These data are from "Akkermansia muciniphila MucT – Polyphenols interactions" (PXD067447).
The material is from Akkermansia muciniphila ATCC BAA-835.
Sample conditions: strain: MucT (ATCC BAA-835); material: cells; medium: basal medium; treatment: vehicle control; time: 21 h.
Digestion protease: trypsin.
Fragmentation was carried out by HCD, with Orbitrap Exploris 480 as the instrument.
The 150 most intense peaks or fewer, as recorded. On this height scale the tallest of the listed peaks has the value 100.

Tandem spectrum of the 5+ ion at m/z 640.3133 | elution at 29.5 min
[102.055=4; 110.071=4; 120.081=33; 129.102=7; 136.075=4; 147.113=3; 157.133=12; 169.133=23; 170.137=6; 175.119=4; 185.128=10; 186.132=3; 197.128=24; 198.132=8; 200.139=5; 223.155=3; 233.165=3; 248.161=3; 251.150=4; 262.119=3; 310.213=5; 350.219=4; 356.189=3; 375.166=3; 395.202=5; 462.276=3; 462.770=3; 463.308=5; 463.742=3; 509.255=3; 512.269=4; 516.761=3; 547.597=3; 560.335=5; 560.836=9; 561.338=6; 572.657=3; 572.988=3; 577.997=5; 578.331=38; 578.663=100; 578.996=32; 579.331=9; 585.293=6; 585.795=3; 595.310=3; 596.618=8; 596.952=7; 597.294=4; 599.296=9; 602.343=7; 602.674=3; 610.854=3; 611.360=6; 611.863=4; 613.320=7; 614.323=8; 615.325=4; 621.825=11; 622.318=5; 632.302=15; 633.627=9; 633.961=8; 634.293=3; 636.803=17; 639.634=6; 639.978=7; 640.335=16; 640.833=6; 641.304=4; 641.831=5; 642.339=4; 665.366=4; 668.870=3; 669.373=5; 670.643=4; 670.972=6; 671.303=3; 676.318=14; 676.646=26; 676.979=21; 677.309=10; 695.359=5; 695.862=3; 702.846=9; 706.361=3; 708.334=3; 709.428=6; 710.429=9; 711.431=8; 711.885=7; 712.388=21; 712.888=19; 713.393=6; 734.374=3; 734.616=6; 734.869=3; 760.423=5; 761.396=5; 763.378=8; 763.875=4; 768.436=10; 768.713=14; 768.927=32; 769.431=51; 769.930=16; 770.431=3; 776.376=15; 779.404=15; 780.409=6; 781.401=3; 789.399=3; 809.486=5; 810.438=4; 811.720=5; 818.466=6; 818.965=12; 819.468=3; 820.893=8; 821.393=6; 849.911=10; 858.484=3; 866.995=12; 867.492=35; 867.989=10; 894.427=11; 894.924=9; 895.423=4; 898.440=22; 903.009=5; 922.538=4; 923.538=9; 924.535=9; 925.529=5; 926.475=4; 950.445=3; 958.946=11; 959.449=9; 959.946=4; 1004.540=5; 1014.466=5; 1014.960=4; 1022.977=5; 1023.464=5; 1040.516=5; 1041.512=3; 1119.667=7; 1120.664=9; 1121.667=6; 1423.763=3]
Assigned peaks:
175.119,y1 +R
789.399,y6
395.202,y6 2+
516.761,y8 2+ +KD
585.293,y9 2+ +H
706.361,y11 2+ +EL
763.378,y12 2+ +N
509.255,y12 3+
820.893,y13 2+ +D
547.597,y13 3+
894.427,y14 2+ +F
596.618,y14 3+
958.946,y15 2+ +E
1022.977,y16 2+ +Q
251.150,b2 +HI
350.219,b3 +V
463.308,b4 +I
578.331,b5 +D
665.366,b6 +S
779.404,b7 +N
926.475,b8 +F
463.742,b8 2+
1040.516,b9 +N
1014.466,y16-NH3 2+
761.396,b7-H2O
223.155,a2
102.055,E immonium
110.071,H immonium
120.081,F immonium
579.331,b5 13C
585.795,y9 2+ 13C
596.952,y14 3+ 13C
763.875,y12 2+ 13C
780.409,b7 13C
821.393,y13 2+ 13C
894.924,y14 2+ 13C
895.423,y14 2+ 13C2
959.449,y15 2+ 13C
959.946,y15 2+ 13C2
1014.960,y16-NH3 2+ 13C
1041.512,b9 13C
Candidate sequences:
* HIVIDSNFNIQEFDNELHKDNNETRR 99%
Explained intensity: 22%
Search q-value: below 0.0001
Source protein: Uncharacterized protein (Amuc_0326, B2UMW0)
Residues whose order the peaks leave open: H1-I2, E16-L17, K19-D20, N21-R25